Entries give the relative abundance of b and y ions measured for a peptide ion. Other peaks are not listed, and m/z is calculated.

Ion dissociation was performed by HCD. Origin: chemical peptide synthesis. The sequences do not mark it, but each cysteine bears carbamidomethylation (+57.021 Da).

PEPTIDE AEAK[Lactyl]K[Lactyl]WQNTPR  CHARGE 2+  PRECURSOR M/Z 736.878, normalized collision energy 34
m=1272.6696 i=265 [y9]
m=1201.6324 i=199 [y8]
m=1001.5163 i=922 [y7]
m=858.4356 i=23 [b6]
m=801.4002 i=1000 [y6]
m=672.3563 i=69 [b5]
m=615.3209 i=402 [y5]
m=601.3198 i=78 [y8(2+)]
m=487.2623 i=239 [y4]
m=472.2402 i=121 [b4]
m=401.2037 i=111 [y6(2+)]
m=373.2194 i=118 [y3]
m=272.1717 i=315 [y2]
m=272.1241 i=93 [b3]
m=201.0870 i=325 [b2]
m=175.1190 i=227 [y1]

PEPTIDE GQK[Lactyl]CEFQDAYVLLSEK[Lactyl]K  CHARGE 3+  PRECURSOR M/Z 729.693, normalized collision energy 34
m=1237.6675 i=84 [y10]
m=1122.6405 i=70 [y9]
m=1065.4305 i=28 [b8]
m=1051.6034 i=290 [y8]
m=920.9247 i=24 [b15(2+)]
m=888.5400 i=494 [y7]
m=822.3451 i=43 [b6]
m=789.4716 i=980 [y6]
m=676.3876 i=820 [y5]
m=563.3035 i=1000 [y4]
m=476.2715 i=216 [y3]
m=386.2034 i=364 [b3]
m=347.2289 i=728 [y2]
m=186.0873 i=82 [b2]
m=147.1128 i=168 [y1]

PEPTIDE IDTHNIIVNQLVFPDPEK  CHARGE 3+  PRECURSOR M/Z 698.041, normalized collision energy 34
m=1261.6899 i=39 [b11]
m=1186.6102 i=33 [y10]
m=1148.6058 i=180 [b10]
m=1072.5674 i=32 [y9]
m=1020.5472 i=125 [b9]
m=944.5088 i=234 [y8]
m=906.5043 i=305 [b8]
m=831.4247 i=496 [y7]
m=807.4359 i=497 [b7]
m=732.3563 i=610 [y6]
m=694.3519 i=616 [b6]
m=585.2878 i=682 [y5]
m=581.2678 i=274 [b5]
m=574.8066 i=117 [b10(2+)]
m=510.7773 i=54 [b9(2+)]
m=488.2351 i=95 [y4]
m=467.2249 i=42 [b4]
m=453.7558 i=31 [b8(2+)]
m=404.2216 i=37 [b7(2+)]
m=373.2082 i=1000 [y3]
m=347.6796 i=25 [b6(2+)]
m=293.1476 i=21 [y5(2+)]
m=276.1554 i=27 [y2]
m=229.1183 i=78 [b2]
m=187.1077 i=22 [y3(2+)]
m=147.1128 i=119 [y1]